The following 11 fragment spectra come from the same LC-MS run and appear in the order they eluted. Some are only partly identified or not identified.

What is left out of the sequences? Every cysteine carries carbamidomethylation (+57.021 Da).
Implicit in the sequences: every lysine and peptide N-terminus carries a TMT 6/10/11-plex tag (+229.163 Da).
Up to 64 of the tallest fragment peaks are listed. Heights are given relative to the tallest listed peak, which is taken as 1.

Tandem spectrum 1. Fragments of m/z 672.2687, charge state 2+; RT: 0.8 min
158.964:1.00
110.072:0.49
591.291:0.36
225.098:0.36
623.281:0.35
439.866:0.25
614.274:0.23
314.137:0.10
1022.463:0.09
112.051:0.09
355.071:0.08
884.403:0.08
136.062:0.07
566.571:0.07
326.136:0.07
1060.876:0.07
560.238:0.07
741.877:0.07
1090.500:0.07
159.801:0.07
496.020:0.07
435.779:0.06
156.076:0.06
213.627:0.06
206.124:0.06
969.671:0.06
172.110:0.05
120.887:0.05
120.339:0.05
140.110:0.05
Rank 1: no peptide assigned

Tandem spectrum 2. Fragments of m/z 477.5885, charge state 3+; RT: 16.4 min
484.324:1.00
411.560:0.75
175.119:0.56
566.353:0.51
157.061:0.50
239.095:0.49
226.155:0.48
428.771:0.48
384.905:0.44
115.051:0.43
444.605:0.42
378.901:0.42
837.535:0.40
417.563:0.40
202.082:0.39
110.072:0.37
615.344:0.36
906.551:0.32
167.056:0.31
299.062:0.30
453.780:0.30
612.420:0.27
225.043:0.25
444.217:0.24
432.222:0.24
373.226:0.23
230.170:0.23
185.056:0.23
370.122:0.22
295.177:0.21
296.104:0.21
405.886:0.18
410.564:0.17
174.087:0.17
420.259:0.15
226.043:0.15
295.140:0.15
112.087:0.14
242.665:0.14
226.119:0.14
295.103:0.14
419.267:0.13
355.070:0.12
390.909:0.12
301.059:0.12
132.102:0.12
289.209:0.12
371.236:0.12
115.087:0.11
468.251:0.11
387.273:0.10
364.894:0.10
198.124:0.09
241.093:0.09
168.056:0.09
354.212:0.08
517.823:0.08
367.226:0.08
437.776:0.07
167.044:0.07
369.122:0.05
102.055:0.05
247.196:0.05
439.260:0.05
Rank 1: no confident match

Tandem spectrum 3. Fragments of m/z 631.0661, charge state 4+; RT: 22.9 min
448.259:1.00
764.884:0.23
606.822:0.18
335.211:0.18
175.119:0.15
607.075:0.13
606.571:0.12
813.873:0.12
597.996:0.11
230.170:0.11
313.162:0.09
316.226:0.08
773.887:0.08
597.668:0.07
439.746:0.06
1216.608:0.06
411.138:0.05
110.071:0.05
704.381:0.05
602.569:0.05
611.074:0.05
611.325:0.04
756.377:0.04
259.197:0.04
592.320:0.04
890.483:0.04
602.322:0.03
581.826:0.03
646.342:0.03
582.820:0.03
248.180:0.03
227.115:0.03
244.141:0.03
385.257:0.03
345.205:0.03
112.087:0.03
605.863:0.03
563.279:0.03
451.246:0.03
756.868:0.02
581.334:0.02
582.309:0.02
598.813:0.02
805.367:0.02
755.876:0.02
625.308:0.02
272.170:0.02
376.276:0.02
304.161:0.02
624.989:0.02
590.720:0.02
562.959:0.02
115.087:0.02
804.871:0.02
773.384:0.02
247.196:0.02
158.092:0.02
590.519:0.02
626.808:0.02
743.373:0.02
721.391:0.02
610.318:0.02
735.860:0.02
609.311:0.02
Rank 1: no confident match

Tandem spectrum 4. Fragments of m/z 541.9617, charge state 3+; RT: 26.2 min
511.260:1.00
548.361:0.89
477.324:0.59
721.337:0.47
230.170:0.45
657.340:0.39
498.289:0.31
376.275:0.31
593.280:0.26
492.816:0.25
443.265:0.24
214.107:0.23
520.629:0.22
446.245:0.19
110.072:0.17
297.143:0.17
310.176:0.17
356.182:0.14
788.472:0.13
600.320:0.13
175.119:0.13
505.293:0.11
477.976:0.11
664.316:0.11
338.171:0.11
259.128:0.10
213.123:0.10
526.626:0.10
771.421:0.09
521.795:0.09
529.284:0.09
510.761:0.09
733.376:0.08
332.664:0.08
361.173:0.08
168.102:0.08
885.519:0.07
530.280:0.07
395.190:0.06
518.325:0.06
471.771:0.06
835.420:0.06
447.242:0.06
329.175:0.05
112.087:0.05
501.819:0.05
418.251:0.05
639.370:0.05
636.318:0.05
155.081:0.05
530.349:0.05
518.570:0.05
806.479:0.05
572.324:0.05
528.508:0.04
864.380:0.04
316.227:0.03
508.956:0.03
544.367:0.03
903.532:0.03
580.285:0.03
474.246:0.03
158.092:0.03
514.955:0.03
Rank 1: no peptide assigned

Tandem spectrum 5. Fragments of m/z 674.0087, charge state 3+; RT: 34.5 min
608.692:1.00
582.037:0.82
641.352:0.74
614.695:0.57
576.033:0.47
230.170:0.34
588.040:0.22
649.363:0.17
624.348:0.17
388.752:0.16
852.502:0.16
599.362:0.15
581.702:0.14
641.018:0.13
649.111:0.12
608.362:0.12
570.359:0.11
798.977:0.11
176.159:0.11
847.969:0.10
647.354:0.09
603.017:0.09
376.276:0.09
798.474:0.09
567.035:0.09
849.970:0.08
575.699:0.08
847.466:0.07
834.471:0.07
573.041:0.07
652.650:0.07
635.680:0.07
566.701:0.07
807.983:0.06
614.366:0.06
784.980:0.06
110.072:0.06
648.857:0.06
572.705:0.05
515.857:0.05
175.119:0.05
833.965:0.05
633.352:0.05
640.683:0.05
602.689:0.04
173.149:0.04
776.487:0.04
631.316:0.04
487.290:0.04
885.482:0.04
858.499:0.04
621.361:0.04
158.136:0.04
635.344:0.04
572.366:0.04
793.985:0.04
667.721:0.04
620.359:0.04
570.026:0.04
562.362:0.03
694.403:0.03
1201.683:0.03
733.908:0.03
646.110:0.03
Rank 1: unknown

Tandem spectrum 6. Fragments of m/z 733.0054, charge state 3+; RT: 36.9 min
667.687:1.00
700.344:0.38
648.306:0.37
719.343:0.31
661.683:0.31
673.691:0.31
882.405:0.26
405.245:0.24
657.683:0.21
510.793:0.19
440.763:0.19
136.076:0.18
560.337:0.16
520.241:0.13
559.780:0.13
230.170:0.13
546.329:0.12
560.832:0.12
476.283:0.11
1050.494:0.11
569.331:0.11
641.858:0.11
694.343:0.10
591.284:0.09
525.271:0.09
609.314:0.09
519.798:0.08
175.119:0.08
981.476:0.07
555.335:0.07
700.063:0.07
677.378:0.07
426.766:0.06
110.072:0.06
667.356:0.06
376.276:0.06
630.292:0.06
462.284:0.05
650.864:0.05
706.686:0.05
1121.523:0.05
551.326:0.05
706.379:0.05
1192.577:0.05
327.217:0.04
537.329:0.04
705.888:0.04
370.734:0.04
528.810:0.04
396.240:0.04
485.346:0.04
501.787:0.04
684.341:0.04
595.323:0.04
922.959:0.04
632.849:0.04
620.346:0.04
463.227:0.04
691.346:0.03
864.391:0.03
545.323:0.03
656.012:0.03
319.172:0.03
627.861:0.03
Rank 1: VRPASS(+79.97)AAS(+79.97)VYAGAGGSGSR
Estimated probability: 95%
Competing matches: VRPAS(+79.97)SAAS(+79.97)VYAGAGGSGSR (confidence 5%)
Localization is not certain.
Molecular formula: C82[13C]4H144N27[15N]O35P2 | Theoretical neutral mass: 2195.9929 Da | Taxon: Mus musculus | Residues whose order the peaks leave open: V1-A4, S6-A8, A14-G15, G16-S17, G18-S19
Annotation (first sequence): {"y(1)": 175.119, "y(3)": 319.172, "y(5)": 463.227, "y(7)": 591.284, "y(8)": 648.306, "y(9)": 719.343, "y(10)": 882.405, "y(11)": 981.476, "b(4)++": 327.217, "b(5)++": 370.734, "b(8)++": 525.271, "y(8)-H2O": 630.292, "y(10)-H2O": 864.391, "y(12)-H3PO4": 1050.494, "y(13)-H3PO4": 1121.523, "y(14)-H3PO4": 1192.577, "b(6)-H3PO4++": 405.245, "b(7)-H3PO4++": 440.763, "b(8)-H3PO4++": 476.283, "b(9)-H3PO4++": 559.780, "b(10)-H3PO4++": 609.314, "precursor-H3PO4+++": 700.344, "immonium Y": 136.076, "intact tag": 230.170}

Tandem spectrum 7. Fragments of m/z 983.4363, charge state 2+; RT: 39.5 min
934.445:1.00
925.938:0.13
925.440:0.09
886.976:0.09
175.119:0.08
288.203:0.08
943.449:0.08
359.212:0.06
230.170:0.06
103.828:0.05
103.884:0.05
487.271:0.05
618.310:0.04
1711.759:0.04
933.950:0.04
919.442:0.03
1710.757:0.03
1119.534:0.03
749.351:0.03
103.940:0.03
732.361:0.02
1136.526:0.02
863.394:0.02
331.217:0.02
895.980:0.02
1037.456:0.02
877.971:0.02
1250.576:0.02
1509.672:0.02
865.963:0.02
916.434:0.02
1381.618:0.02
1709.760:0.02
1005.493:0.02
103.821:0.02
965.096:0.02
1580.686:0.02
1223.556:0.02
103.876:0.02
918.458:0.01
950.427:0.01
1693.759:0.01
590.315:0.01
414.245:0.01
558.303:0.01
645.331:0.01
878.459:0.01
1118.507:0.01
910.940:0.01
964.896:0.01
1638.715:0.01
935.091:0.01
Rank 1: EQMMNSSVSSGSGS(+79.97)LR
Estimated probability: 80%
Competing matches: EQMMNSSVSSGS(+79.97)GSLR (confidence 15%)
Localization is not certain.
Taxon: Mus musculus
Annotation (first sequence): {"y(1)": 175.119, "y(2)": 288.203, "b(1)": 359.212, "b(2)": 487.271, "b(3)": 618.310, "b(4)": 749.351, "b(5)": 863.394, "b(6)": 950.427, "b(7)": 1037.456, "b(8)": 1136.526, "b(9)": 1223.556, "y(4)-H3PO4": 414.245, "y(6)-H3PO4": 558.303, "y(7)-H3PO4": 645.331, "y(8)-H3PO4": 732.361, "y(10)-H3PO4": 918.458, "y(11)-H3PO4": 1005.493, "y(12)-H3PO4": 1119.534, "y(13)-H3PO4": 1250.576, "y(14)-H3PO4": 1381.618, "y(15)-H3PO4": 1509.672, "b(8)-H2O": 1118.507, "b(14)-H3PO4": 1580.686, "b(15)-H3PO4": 1693.759, "a(1)": 331.217, "a(3)": 590.315, "precursor-H3PO4++": 934.445, "intact tag": 230.170}

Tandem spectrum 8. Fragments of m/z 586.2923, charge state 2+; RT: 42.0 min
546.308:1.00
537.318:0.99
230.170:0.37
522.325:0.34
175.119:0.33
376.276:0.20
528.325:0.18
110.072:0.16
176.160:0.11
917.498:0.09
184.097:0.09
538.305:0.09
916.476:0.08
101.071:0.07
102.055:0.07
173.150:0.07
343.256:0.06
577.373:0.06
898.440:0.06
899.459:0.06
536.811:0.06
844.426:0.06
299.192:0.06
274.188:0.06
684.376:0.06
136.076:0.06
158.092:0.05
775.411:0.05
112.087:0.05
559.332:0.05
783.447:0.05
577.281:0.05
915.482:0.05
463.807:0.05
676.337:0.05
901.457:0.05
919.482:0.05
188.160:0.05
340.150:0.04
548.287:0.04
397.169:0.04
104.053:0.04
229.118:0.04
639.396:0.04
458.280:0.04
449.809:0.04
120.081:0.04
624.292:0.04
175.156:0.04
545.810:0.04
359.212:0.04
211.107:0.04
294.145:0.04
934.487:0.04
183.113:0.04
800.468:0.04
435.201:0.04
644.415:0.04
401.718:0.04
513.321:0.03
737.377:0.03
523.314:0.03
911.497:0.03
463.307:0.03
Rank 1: S(+79.97)VQLMER
Estimated probability: 80%
Annotation: {"y(1)": 175.119, "y(3)": 435.201, "y(4)": 548.287, "y(5)": 676.337, "y(6)": 775.411, "b(1)": 397.169, "b(3)": 624.292, "b(4)": 737.377, "y(1)-NH3": 158.092, "b(4)-H3PO4": 639.396, "precursor-H2O++": 577.281, "immonium Q": 101.071, "immonium E": 102.055, "immonium M": 104.053, "immonium R-NH3": 112.087, "intact tag": 230.170}

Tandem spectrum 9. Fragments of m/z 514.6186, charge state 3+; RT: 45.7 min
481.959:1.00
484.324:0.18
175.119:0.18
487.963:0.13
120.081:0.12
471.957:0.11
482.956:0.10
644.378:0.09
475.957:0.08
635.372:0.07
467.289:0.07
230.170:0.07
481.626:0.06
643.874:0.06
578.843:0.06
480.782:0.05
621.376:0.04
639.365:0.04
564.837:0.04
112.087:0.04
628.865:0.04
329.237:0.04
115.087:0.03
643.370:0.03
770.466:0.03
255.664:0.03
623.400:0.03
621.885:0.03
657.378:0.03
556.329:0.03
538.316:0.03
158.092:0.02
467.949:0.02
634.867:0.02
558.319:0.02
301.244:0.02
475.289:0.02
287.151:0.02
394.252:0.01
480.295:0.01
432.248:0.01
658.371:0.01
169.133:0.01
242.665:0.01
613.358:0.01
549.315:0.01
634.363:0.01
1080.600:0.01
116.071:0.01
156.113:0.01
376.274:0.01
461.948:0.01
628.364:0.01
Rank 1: VSS(+79.97)ATFRPVIR
Estimated probability: 50%
Competing matches: VS(+79.97)SATFRPVIR (confidence 40%)
Localization is not certain.
Taxon: Mus musculus
Annotation (first sequence): {"y(1)": 175.119, "y(4)": 484.324, "y(4)++": 242.665, "y(6)++": 394.252, "y(8)++": 480.295, "b(1)": 329.237, "y(1)-NH3": 158.092, "y(4)-NH3": 467.289, "y(5)-NH3": 623.400, "y(6)-NH3": 770.466, "y(10)-H3PO4++": 558.319, "b(4)-H3PO4": 556.329, "b(5)-H3PO4": 657.378, "b(7)-H3PO4++": 480.782, "b(9)-H3PO4++": 578.843, "b(10)-H3PO4++": 635.372, "a(1)": 301.244, "precursor-H3PO4+++": 481.959, "immonium R-NH3": 112.087, "immonium F": 120.081, "intact tag": 230.170}

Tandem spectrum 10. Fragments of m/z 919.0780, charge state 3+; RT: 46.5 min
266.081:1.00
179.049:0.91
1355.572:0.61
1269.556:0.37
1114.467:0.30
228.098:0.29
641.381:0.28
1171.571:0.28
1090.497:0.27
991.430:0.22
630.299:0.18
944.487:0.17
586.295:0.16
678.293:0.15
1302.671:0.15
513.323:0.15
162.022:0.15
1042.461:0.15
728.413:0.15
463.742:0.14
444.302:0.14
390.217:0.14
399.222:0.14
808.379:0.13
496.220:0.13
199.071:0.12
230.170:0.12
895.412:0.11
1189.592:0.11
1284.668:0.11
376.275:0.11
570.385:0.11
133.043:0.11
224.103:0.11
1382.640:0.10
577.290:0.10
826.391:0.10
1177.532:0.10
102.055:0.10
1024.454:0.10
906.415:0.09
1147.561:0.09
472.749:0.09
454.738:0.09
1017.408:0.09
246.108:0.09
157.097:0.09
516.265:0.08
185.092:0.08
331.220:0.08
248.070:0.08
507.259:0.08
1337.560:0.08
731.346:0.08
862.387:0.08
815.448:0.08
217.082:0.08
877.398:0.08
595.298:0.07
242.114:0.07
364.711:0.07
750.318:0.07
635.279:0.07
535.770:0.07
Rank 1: TLS(+79.97)QSSESGTLPSGPPGHTMEVSC
Estimated probability: 98%
Molecular formula: C107[13C]4H181N29[15N]O45PS2 | Theoretical neutral mass: 2754.2081 Da | Taxon: Mus musculus | Residues whose order the peaks leave open: S3-S5, S6-E7, S8-L11, P12-G14, P16-V22
Annotation: {"y(1)": 179.049, "y(2)": 266.081, "y(9)": 1017.408, "y(10)": 1114.467, "y(13)": 1355.572, "y(13)++": 678.293, "b(1)": 331.220, "b(2)": 444.302, "b(5)": 826.391, "b(7)": 1042.461, "y(2)-H2O": 248.070, "y(13)-H2O": 1337.560, "b(3)-H3PO4": 513.323, "b(4)-H3PO4": 641.381, "b(5)-H3PO4": 728.413, "b(5)-H2O": 808.379, "b(6)-H3PO4": 815.448, "b(6)-H2O": 895.412, "b(7)-H3PO4": 944.487, "b(7)-H2O": 1024.454, "b(10)-H3PO4": 1189.592, "b(10)-H2O": 1269.556, "b(11)-H3PO4": 1302.671, "b(11)-H2O": 1382.640, "int PS-CO": 157.097, "int PS": 185.092, "int SE-H2O": 199.071, "int SE": 217.082, "int PSG-H2O": 224.103, "int SGT-H2O": 228.098, "int PSG": 242.114, "int SGT": 246.108, "int TLPS": 399.222, "immonium E": 102.055, "immonium C(cam)": 133.043, "intact tag": 230.170}

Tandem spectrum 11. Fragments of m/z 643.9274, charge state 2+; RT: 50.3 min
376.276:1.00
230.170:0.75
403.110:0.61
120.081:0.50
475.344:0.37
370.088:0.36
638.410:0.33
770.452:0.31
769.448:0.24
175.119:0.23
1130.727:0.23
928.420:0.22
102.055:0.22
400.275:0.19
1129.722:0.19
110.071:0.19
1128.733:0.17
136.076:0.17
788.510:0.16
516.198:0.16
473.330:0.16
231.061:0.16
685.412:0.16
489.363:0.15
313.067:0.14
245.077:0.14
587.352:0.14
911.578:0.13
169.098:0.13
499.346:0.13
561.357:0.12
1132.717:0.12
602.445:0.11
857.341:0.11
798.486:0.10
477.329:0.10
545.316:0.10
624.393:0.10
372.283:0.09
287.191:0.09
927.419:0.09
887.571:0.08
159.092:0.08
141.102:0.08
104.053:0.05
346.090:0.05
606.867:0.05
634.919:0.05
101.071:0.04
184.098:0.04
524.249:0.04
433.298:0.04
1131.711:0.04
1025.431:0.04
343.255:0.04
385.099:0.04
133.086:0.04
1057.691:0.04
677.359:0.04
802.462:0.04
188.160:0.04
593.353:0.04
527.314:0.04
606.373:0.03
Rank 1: GLVGEIIK
Estimated probability: 75%
Annotation: {"y(1)": 376.276, "y(2)": 489.363, "y(3)": 602.445, "y(5)": 788.510, "y(6)": 887.571, "b(1)": 287.191, "b(2)": 400.275, "b(3)": 499.346, "b(5)": 685.412, "b(6)": 798.486, "b(7)": 911.578, "a(2)": 372.283, "precursor-H2O++": 634.919, "immonium E": 102.055, "intact tag": 230.170}

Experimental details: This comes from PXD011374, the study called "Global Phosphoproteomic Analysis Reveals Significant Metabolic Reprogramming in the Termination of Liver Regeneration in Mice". The sample was sourced from Mus musculus. The sample: material: liver; extract: phosphopeptides (IMAC enrichment). enzyme=trypsin. These are HCD spectra acquired on Q Exactive Plus.